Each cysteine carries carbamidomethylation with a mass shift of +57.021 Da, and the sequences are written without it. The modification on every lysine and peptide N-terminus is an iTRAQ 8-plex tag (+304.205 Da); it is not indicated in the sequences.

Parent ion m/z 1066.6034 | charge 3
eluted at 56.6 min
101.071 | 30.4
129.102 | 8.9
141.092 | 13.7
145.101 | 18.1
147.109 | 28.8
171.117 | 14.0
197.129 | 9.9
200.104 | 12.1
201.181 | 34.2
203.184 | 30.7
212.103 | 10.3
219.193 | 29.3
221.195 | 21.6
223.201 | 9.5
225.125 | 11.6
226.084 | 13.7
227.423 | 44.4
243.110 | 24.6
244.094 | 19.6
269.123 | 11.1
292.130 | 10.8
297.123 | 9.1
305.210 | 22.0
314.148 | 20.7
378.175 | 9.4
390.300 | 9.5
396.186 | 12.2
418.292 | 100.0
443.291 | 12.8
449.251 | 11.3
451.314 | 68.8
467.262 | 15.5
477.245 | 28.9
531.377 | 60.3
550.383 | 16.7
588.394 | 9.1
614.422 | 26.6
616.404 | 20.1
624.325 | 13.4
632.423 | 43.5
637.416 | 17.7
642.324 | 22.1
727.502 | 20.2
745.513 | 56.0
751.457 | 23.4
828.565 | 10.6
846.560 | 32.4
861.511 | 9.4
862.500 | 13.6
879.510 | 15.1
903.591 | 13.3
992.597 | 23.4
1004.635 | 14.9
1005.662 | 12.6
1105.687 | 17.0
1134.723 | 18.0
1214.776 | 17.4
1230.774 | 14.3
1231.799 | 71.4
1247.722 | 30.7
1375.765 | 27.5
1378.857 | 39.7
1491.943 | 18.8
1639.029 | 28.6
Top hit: IITITGTQDQIQNAQYLLQNSVK (favoured); else LITITGTQDQIQNAQYLLQNSVK (outside chance)
Peak assignments for the first candidate: 451.314 (y1), 550.383 (y2), 637.416 (y3), 751.457 (y4), 879.510 (y5), 992.597 (y6), 1105.687 (y7), 418.292 (b1), 531.377 (b2), 632.423 (b3), 745.513 (b4), 846.560 (b5), 903.591 (b6), 1004.635 (b7), 1247.722 (b9), 1375.765 (b10), 861.511 (y5-H2O), 862.500 (y5-NH3), 614.422 (b3-H2O), 727.502 (b4-H2O), 828.565 (b5-H2O), 390.300 (a1), 200.104 (int AQ), 244.094 (int QD), 292.130 (int QY), 101.071 (immonium Q), 305.210 (tag ion)

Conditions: The biological material was derived from Capra hircus. Recorded for this sample: strain: Anhui white goat; material: ovary; itraq mix: prepubertal and pubertal ovaries. Digest: trypsin. Run on Q Exactive HF.